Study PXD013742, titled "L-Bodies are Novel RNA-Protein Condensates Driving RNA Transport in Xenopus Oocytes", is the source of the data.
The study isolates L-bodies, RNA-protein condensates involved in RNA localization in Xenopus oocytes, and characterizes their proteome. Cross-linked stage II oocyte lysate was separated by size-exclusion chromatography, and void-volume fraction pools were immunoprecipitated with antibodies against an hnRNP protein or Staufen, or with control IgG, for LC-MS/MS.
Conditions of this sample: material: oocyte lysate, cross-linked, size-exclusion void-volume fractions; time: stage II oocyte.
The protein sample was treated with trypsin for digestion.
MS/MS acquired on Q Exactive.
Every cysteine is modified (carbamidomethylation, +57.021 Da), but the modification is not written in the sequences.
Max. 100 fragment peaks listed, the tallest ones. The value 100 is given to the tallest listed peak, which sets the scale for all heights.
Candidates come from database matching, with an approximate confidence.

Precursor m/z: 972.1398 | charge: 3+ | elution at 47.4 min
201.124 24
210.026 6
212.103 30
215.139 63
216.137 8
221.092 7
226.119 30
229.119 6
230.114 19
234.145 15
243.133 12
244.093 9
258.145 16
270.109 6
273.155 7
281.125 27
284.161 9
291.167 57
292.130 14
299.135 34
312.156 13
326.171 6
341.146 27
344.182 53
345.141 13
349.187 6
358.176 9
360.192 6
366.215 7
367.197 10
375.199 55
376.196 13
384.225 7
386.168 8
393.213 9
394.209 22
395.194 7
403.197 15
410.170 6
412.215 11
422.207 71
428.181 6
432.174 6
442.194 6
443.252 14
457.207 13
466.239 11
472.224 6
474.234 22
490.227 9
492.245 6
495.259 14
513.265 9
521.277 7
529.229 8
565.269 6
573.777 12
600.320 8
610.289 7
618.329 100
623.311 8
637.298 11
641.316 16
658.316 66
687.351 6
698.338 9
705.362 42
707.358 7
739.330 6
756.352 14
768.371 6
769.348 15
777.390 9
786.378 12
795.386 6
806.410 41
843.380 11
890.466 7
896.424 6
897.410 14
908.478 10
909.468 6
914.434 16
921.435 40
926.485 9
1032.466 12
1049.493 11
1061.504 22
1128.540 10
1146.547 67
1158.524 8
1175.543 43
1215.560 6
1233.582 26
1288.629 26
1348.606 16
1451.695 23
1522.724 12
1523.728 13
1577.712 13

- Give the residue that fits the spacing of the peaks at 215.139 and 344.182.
  The peaks are 129.043 apart, matching glutamate (E) with residue mass 129.043.

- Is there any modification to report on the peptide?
  No, none to report.

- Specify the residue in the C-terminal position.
  K = lysine.

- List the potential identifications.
  - TLEVTDGPLPNSITQDSPQDTSPVMGSK	confident

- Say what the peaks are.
  201.124  VT internal
212.103  PN internal
215.139  b2
216.137  y2-H2O
226.119  PQ internal
229.119  EV internal
230.114  TQ internal
234.145  y2
243.133  LE internal
244.093  QD internal
270.109  DGP internal
273.155  y3-H2O
281.125  PNS-H2O internal
284.161  SPV internal
291.167  y3
299.135  PNS internal
326.171  b3-H2O
341.146  PQD internal
344.182  b3
345.141  TQD internal
395.194  y8-NH3^2
422.207  y4
428.181  QDSP internal
432.174  TQDS internal
442.194  PQDT internal
443.252  b4
472.224  PVMGS internal
513.265  PNSIT internal
521.277  y5
529.229  PQDTS internal
565.269  y11-NH3^2
573.777  y11^2
600.320  y6-H2O
618.329  y6
641.316  b6-H2O
687.351  y7-H2O
698.338  b7-H2O
705.362  y7
795.386  b8-H2O
806.410  y8
908.478  b9-H2O
921.435  y9
926.485  b9
1032.466  y10-NH3
1049.493  y10
1128.540  y22^2
1146.547  y11
1215.560  y12-H2O
1233.582  y12
1348.606  y13
1577.712  y15

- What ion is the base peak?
  That's y6 at m/z 618.329, in other words the last 6 residues (PVMGSK), charge 1+.